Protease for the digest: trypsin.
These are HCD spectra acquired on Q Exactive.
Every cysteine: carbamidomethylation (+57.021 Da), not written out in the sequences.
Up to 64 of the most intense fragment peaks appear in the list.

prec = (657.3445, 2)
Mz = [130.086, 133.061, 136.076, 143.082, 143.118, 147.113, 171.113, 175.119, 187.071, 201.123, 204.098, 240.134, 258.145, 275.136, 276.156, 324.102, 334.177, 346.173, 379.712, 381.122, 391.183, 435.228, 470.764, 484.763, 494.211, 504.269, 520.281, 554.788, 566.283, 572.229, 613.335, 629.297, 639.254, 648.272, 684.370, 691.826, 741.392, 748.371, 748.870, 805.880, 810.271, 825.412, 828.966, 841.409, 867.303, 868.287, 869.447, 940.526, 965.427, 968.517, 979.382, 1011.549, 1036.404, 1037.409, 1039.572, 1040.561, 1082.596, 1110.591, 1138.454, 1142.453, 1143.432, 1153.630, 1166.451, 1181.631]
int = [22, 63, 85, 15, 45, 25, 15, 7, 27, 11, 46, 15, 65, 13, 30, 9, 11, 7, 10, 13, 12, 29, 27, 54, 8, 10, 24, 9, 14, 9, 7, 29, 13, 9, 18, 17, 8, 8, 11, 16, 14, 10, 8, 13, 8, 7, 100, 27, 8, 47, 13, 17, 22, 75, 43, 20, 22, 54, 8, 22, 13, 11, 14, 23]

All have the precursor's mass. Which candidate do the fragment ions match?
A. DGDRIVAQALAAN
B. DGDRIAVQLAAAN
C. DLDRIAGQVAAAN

Choice C (DLDRIAGQVAAAN). Matching b and y ions: 7 for A, 10 for B and 14 for C.

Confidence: 99%
Annotation:
y(1)+	133.061
y(2)+	204.098
y(3)+	275.136
y(4)+	346.173
b(5)+	613.335
b(6)+	684.370
b(7)+	741.392
b(8)+	869.447
b(8)++	435.228
b(9)+	968.517
b(9)++	484.763
b(10)++	520.281
b(11)+	1110.591
b(12)+	1181.631
y(2)-NH3+	187.071
b(6)-NH3++	334.177
a(2)+	201.123
a(9)+	940.526
a(11)+	1082.596
a(12)+	1153.630